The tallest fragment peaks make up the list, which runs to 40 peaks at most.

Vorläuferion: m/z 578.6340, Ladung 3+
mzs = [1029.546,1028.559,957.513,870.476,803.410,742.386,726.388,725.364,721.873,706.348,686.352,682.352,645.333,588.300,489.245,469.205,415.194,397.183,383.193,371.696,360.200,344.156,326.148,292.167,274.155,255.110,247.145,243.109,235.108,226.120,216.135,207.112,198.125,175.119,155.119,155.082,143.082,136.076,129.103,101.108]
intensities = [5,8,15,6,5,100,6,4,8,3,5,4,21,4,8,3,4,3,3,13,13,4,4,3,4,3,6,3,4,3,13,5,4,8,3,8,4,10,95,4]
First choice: KYAAGNTASKPGVEGQR - very high, 99%
PTMs: none | Calculated monoisotopic mass: 1732.8856 Da | Error: -3.2 ppm | Protein's organism: Neurospora crassa | Neutral mass: 1732.880 Da | Order not shown by the fragments: A4-T7, G12-V13, G15-Q16
Explained peaks: y7 (742.386); y6 (645.333); y9 (957.513); y7^2 (371.696); SK internal (216.135); y3 (360.200); imm(Y) (136.076); y1 (175.119); y10 (1028.559); y4 (489.245); y15^2 (721.873); PG internal (155.082); y8 (870.476); y14^2 (686.352); YA-CO internal (207.112); y16^2 (803.410); y7-NH3 (725.364); SK-H2O internal (198.125); AA internal (143.082); a1 (101.108); AGNT internal (344.156); b2-H2O (274.155); YA internal (235.108); PGVE internal (383.193); b7 (706.348); AGN internal (243.109); b2 (292.167)

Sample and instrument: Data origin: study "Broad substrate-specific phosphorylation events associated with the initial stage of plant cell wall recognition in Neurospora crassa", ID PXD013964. Sampled organism(s): Neurospora crassa. Experimental condition: strain: FGSC 2489; genotype: wild type; medium: Vogel's salts, pre-grown on 2% sucrose; treatment: D-xylose; dose: 2 mM; time: 2 minute. The protein sample was treated with trypsin for digestion. Acquired on Q Exactive.